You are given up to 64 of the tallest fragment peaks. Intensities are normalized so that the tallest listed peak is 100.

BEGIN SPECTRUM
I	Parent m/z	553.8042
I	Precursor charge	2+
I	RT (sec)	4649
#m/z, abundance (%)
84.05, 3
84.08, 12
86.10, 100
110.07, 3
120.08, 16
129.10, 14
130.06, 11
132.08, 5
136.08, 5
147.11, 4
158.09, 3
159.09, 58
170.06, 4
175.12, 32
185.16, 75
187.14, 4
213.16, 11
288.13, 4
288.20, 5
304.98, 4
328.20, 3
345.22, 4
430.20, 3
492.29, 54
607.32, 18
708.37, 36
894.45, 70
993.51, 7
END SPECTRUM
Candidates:
1) LVWTDFGLR | 99%
Molecular formula: C53H79N13O13; Error: +1.6 ppm; Intensity explained: 87%; Source protein: Mannosyl-oligosaccharide glucosidase (DPMN_165319, A0A9D4EWX5); Location: 694-702
Ion assignments: 175.12 y1, 288.20 y2, 345.22 y3, 492.29 y4, 607.32 y5, 708.37 y6, 894.45 y7, 993.51 y8, 213.16 b2, 158.09 y1-NH3, 328.20 y3-NH3, 185.16 a2, 288.13 int. WT, 86.10 immonium L/I, 120.08 immonium F, 159.09 immonium W

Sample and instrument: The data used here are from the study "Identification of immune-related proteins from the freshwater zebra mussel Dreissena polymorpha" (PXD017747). The sample was sourced from Dreissena polymorpha. Digest: trypsin. Data acquired on Q Exactive HF.